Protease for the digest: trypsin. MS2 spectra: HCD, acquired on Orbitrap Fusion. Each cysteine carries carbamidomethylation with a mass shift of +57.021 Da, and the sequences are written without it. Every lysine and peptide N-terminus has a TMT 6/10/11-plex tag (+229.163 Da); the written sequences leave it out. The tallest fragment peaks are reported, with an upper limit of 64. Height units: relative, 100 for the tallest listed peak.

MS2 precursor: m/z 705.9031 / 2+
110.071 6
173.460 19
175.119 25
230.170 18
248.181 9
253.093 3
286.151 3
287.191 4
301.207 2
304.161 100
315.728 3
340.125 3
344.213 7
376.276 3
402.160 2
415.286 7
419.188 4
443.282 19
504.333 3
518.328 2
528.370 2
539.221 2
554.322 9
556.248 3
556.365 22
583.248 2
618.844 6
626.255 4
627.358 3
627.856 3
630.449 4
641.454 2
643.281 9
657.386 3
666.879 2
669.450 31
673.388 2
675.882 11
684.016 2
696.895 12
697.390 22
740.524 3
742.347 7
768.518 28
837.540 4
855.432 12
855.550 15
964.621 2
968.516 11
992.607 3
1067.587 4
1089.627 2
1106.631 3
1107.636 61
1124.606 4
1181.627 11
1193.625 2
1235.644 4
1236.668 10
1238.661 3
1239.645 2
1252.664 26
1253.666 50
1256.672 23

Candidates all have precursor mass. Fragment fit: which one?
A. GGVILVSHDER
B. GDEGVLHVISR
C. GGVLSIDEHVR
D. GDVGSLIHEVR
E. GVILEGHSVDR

Option A. Matching the b and y ions to the spectrum gives 22 for A, 5 for B, 11 for C, 5 for D and 5 for E.

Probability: 0.90
Fragment annotation: 175.12 [y1], 304.16 [y2], 419.19 [y3], 556.25 [y4], 643.28 [y5], 742.35 [y6], 855.43 [y7], 968.52 [y8], 1067.59 [y9], 1124.61 [y10], 287.19 [b1], 344.21 [b2], 443.28 [b3], 556.37 [b4], 669.45 [b5], 768.52 [b6], 855.55 [b7], 992.61 [b8], 1107.64 [b9], 554.32 [b9^2+], 1236.67 [b10], 618.84 [b10^2+], 286.15 [y2-H2O], 402.16 [y3-NH3], 539.22 [y4-NH3], 626.26 [y5-NH3], 837.54 [b7-H2O], 1089.63 [b9-H2O], 415.29 [a3], 528.37 [a4], 641.45 [a5], 740.52 [a6], 964.62 [a8], 696.90 [p-H2O^2+], 697.39 [p-NH3^2+], 253.09 [internal HD], 340.13 [internal SHD], 110.07 [imm H], 230.17 [tag ion]